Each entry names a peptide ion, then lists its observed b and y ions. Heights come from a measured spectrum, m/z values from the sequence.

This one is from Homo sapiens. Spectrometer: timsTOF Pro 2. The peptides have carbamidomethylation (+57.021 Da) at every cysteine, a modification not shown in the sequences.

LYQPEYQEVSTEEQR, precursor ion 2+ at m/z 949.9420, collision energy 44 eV
[277.155,2559] [b2] [303.178,2588] [y2]
[405.213,9956] [b3] [432.220,1469] [y3]
[502.266,699] [b4] [561.263,3091] [y4]
[631.309,2854] [b5] [662.310,1399] [y5]
[749.342,10000] [y6] [794.372,2406] [b6]
[848.411,6685] [y7] [922.430,1804] [b7]
[977.453,3342] [y8] [1051.473,1874] [b8]
[1105.512,4294] [y9] [1150.542,1245] [b9]
[1237.573,140] [b10] [1268.575,2028] [y10]
[1397.618,797] [y11] [1494.671,5093] [y12]

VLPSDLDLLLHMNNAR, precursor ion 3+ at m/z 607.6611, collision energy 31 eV
[428.216,2000] [y7^2+] [474.242,6201] [y4]
[541.300,5200] [y9^2+] [598.814,5601] [y10^2+]
[605.282,8198] [y5] [655.356,5732] [y11^2+]
[712.869,8335] [y12^2+] [742.341,5269] [y6]
[756.385,9331] [y13^2+] [804.912,10000] [y14^2+]
[853.467,4534] [b8] [855.425,6001] [y7]
[861.454,7334] [y15^2+] [968.509,1533] [y8]
[1081.594,3333] [y9]

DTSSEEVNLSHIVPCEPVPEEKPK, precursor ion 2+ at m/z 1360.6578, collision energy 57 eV
[727.398,4883] [y6] [748.300,8267] [b7]
[923.520,10000] [y8] [1052.562,1575] [y9]
[1309.646,2441] [y11] [1411.670,1969] [b13]

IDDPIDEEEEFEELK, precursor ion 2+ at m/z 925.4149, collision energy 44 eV
[344.145,6079] [b3] [441.198,10000] [b4]
[518.282,6230] [y4] [554.282,6924] [b5]
[665.350,7075] [y5] [669.309,7847] [b6]
[923.436,5156] [y7] [1052.478,5693] [y8]
[1181.521,2461] [y9] [1185.479,6924] [b10]
[1296.548,6616] [y10] [1506.685,7310] [y12]

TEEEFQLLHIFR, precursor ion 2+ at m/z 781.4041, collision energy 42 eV
[231.098,3447] [b2] [322.187,5923] [y2]
[360.140,4390] [b3] [435.271,2477] [y3]
[489.183,4419] [b4] [572.330,10000] [y4]
[636.251,3071] [b5] [685.414,3386] [y5]
[764.310,1881] [b6] [798.498,2163] [y6]
[877.394,3167] [b7] [926.557,4231] [y7]
[990.478,2131] [b8] [1073.625,3918] [y8]
[1127.537,2915] [b9] [1202.668,1787] [y9]
[1331.711,2947] [y10]

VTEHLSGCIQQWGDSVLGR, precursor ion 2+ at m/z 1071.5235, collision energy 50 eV
[467.225,4893] [b4] [531.325,8369] [y5]
[580.309,5957] [b5] [646.352,6172] [y6]
[667.341,2837] [b6] [703.373,4114] [y7]
[724.362,5107] [b7] [1125.536,10000] [b10]
[1253.594,5034] [b11]

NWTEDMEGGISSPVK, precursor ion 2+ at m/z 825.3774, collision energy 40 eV
[301.130,4451] [b2] [343.234,7070] [y3]
[402.177,4189] [b3] [517.298,4084] [y5]
[531.220,5342] [b4] [630.382,5024] [y6]
[646.247,1519] [b5] [687.404,2722] [y7]
[744.425,10000] [y8] [873.468,3247] [y9]
[906.330,3193] [b7] [1004.508,1466] [y10]
[1020.373,1099] [b9] [1119.535,5234] [y11]
[1220.489,3142] [b11] [1248.578,3770] [y12]
[1349.625,5864] [y13]

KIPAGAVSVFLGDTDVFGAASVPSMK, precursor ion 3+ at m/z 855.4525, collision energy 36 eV
[462.238,10000] [y4] [485.790,2783] [b10^2+]
[538.335,3406] [b6] [542.332,2820] [b11^2+]
[561.307,5605] [y5] [628.356,5420] [b13^2+]
[637.403,2161] [b7] [648.339,6851] [y6]
[678.880,4028] [b14^2+] [719.376,4504] [y7]
[724.435,2454] [b8] [736.393,5825] [b15^2+]
[741.351,842] [y15^2+] [785.927,4541] [b16^2+]
[790.413,2417] [y8] [797.893,6226] [y16^2+]
[823.504,842] [b9] [847.434,7251] [y9]
[859.462,2454] [b17^2+] [887.972,4614] [b18^2+]
[923.491,3442] [b19^2+] [959.009,6372] [b20^2+]
[970.572,3406] [b10] [994.503,2563] [y10]
[1083.656,3223] [b11] [1140.678,1428] [b12]

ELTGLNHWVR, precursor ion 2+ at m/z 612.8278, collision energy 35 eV
[344.182,6616] [b3] [460.267,7324] [y3]
[597.326,7954] [y4] [711.369,8740] [y5]
[765.389,7007] [b7] [824.453,6299] [y6]
[881.474,10000] [y7] [982.522,5039] [y8]

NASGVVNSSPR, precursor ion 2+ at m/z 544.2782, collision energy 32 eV
[446.236,3860] [y4] [560.279,5562] [y5]
[642.321,1367] [b7] [659.347,10000] [y6]
[758.416,334] [y7] [815.437,1732] [y8]
[902.469,5532] [y9] [973.506,1854] [y10]

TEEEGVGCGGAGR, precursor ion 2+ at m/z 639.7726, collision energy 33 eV
[489.183,7661] [b4] [634.273,10000] [y7]
[702.294,6289] [b7] [733.341,9434] [y8]
[790.362,7339] [y9] [919.405,7017] [y10]
[1048.448,6450] [y11]